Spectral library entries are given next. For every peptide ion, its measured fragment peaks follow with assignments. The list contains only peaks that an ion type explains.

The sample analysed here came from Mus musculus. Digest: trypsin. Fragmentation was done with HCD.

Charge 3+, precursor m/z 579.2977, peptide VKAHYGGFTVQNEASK
101.071	23	Q immonium
102.055	5	E immonium
110.072	15	H immonium
120.081	52	F immonium
129.103	91	y1-H2O
130.087	8	y1-NH3
136.076	34	Y immonium
147.113	21	y1
173.129	33	internal-TV-CO
201.124	9	internal-TV
209.104	25	y4-NH3++
216.135	9	y2-H2O
221.093	5	internal-YG
226.083	10	internal-NE-H2O
228.135	14	internal-VQ
228.172	6	b2
234.146	42	y2
243.110	7	internal-QN
244.094	11	internal-NE
301.131	7	internal-HY
305.183	25	y3
315.131	9	internal-NEA
329.663	12	y6-H2O++
337.199	4	internal-KAH
354.143	5	internal-QNE-H2O
357.192	6	b7++
372.152	7	internal-QNE
372.170	11	internal-AHY
388.203	4	y7++
408.273	6	a4
416.215	8	y4-H2O
425.181	9	internal-YGGF
430.727	14	b8++
434.227	18	y4
436.269	13	b4
443.191	5	internal-QNEA
472.245	23	b9-H2O++
481.250	22	b9++
500.266	5	internal-KAHY
530.260	5	y5-H2O
530.786	5	b10++
531.245	9	y5-NH3
548.270	64	y5
599.333	8	b5
642.300	6	y12-NH3++
658.318	30	y6-H2O
659.302	67	y6-NH3
676.329	100	y6
685.382	4	a7
713.376	14	b7
719.346	5	y13++
745.858	4	y14-H2O++
754.865	4	y14++
775.398	55	y7
818.910	8	y15++
832.449	10	a8
842.437	5	b8-H2O
859.421	6	y8-NH3
860.446	31	b8
876.446	26	y8
933.498	8	a9
943.483	33	b9-H2O
961.493	38	b9
1042.553	5	b10-H2O
1060.560	8	b10
1061.568	8	b10 iso1
1137.560	9	y11
1300.625	8	y12
Match confidence: high